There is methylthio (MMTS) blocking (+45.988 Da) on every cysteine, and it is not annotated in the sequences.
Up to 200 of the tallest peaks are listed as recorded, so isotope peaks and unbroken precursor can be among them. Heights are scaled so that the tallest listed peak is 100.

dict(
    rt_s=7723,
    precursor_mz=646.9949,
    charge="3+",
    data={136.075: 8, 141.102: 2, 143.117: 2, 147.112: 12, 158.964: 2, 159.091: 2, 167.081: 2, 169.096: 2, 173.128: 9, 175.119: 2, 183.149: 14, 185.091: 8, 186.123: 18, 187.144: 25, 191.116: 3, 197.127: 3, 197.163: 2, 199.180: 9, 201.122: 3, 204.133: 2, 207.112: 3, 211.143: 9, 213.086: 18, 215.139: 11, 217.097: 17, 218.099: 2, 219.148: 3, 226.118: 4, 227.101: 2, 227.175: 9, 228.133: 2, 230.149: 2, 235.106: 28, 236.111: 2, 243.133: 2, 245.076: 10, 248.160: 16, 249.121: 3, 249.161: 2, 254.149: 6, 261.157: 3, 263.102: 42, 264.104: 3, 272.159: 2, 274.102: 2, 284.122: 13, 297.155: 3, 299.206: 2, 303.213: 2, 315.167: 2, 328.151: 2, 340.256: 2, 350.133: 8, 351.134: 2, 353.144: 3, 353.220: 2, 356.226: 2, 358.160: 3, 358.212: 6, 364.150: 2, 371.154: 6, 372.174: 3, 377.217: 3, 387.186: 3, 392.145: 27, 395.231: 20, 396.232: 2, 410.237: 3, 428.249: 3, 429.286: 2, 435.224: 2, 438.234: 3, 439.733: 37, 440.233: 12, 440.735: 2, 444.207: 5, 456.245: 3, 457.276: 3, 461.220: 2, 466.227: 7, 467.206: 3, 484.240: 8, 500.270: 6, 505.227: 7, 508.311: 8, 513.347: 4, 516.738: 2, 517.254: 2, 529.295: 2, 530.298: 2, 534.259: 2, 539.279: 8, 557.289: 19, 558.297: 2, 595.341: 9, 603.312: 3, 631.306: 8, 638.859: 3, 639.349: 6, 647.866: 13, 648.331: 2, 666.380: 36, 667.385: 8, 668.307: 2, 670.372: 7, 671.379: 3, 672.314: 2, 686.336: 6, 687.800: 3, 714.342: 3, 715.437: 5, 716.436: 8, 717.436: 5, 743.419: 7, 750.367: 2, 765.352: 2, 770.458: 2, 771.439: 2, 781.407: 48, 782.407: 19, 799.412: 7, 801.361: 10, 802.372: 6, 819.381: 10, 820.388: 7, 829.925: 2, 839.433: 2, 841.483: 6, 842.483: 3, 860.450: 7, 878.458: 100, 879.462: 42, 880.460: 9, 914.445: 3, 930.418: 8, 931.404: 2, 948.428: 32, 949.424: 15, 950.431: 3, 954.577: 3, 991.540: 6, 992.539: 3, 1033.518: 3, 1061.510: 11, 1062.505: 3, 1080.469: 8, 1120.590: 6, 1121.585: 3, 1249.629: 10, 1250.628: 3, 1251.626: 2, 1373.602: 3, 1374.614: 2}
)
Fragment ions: 147.112: y1, 248.160: y2, 395.231: y3, 508.311: y4, 595.341: y5, 666.380: y6, 781.407: y7, 878.458: y8, 439.733: y8(2+), 991.540: y9, 1120.590: y10, 1249.629: y11, 263.102: b2, 392.145: b3, 505.227: b4, 819.381: b7, 948.428: b8, 1061.510: b9, 230.149: y2-H2O, 377.217: y3-H2O, 860.450: y8-H2O, 829.925: y15-H2O(2+), 930.418: b8-H2O, 931.404: b8-NH3, 235.106: a2, 364.150: a3, 1033.518: a9, 173.128: internal SL-CO, 183.149: internal LP-CO, 185.091: internal PD-CO, 186.123: internal GK, 201.122: internal SL, 211.143: internal LP, 213.086: internal PD, 215.139: internal EL-CO, 243.133: internal EL, 245.076: internal DE, 249.121: internal FT, 254.149: internal ASL-H2O, 261.157: internal LF, 272.159: internal ASL, 274.102: internal DAS, 284.122: internal PDA, 297.155: internal GKE-H2O, 299.206: internal LGK, 315.167: internal GKE, 358.160: internal DEL, 371.154: internal PDAS, 372.174: internal EEL, 387.186: internal KEE, 428.249: internal ELGK, 444.207: internal GKEE, 484.240: internal PDASL, 500.270: internal KEEL, 631.306: internal PDASLF, 236.111: a2+i, 249.161: y2+i, 264.104: b2+i, 396.232: y3+i, 440.233: y8(2+)+i, 440.735: y8(2+)+2i, 667.385: y6+i, 782.407: y7+i, 820.388: b7+i, 879.462: y8+i, 880.460: y8+2i, 949.424: b8+i, 950.431: b8+2i, 992.539: y9+i, 1062.505: b9+i, 1121.585: y10+i, 1250.628: y11+i, 1251.626: y11+2i
Rank 1: FDELGKEELPDASLFTK
Match confidence: near certain
Molecular formula: C88H135N19O30; Calculated monoisotopic mass: 1937.9622 Da; Intensity explained: 70%; Source protein: Nucleus-vacuole junction protein 2 (NVJ2, Q06833); Location: 170-186; Organism: Saccharomyces cerevisiae

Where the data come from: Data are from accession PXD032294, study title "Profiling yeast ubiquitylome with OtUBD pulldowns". The sample originates from Saccharomyces cerevisiae. The sample: material: whole cell lysate, affinity pulldown eluate; medium: YPD; time: mid-exponential phase. Digestion was done with trypsin. Mass spectrometer: Q Exactive.